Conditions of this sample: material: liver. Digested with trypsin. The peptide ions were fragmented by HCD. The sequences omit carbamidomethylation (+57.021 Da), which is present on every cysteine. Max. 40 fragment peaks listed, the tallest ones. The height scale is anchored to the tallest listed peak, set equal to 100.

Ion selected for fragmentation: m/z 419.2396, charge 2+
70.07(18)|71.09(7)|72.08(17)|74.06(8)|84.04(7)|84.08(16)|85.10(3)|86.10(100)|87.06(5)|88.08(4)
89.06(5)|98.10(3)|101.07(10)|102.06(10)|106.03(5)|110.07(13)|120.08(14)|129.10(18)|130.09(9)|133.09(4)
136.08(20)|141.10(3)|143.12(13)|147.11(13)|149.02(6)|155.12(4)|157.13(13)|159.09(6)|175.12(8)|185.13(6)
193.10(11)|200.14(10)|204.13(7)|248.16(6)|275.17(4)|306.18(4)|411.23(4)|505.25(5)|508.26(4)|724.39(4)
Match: LAEIYTK
Confidence: 0.75
Runners-up: none
Observed mass: 836.465 Da
Peak annotations:
y1: 147.11
y2: 248.16
y3: 411.23
y6: 724.39
b2: 185.13
y1-H2O: 129.10
y1-NH3: 130.09
a2: 157.13
imm. T: 74.06
imm. E-H2O: 84.04
imm. K-NH3: 84.08
imm. L/I: 86.10
imm. E: 102.06
imm. Y: 136.08